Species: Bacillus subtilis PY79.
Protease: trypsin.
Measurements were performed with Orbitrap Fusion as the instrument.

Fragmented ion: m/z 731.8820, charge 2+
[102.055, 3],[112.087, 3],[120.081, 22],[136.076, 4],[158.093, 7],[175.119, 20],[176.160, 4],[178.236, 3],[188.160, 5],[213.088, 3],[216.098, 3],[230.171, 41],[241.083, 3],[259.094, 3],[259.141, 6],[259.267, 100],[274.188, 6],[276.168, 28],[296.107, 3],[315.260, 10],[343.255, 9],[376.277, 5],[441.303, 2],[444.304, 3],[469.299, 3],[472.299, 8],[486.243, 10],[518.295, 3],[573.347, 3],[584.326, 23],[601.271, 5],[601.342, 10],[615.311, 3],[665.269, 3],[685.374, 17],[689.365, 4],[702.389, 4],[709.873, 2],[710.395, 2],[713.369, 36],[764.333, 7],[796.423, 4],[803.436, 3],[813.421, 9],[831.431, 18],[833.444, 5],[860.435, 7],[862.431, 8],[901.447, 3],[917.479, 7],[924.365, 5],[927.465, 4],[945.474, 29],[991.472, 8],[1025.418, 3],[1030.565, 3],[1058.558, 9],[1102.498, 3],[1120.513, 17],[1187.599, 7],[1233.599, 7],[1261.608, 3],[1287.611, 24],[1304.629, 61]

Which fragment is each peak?
* 175.119 = y(1)+
* 276.168 = y(2)+
* 518.295 = y(4)+
* 862.431 = y(7)+
* 991.472 = y(8)+
* 1120.513 = y(9)+
* 343.255 = b(1)+
* 472.299 = b(2)+
* 601.342 = b(3)+
* 831.431 = b(5)+
* 945.474 = b(6)+
* 1058.558 = b(7)+
* 1187.599 = b(8)+
* 158.093 = y(1)-NH3+
* 259.141 = y(2)-NH3+
* 615.311 = y(5)-NH3+
* 1102.498 = y(9)-H2O+
* 813.421 = b(5)-H2O+
* 927.465 = b(6)-H2O+
* 315.260 = a(1)+
* 444.304 = a(2)+
* 573.347 = a(3)+
* 803.436 = a(5)+
* 917.479 = a(6)+
* 1030.565 = a(7)+
* 102.055 = imm. E
* 112.087 = imm. R-NH3
* 230.171 = tag ion

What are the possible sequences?
(+229.16)-IEEETNLETR (prob. 0.98)

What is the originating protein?
ATP-dependent 6-phosphofructokinase (pfkA, O34529), residues 234 to 243.

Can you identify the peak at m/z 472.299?
At m/z 472.299 the ion is b(2)+, which denotes the first 2 residues (IE), charge 1+.

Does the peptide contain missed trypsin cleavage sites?
No missed sites.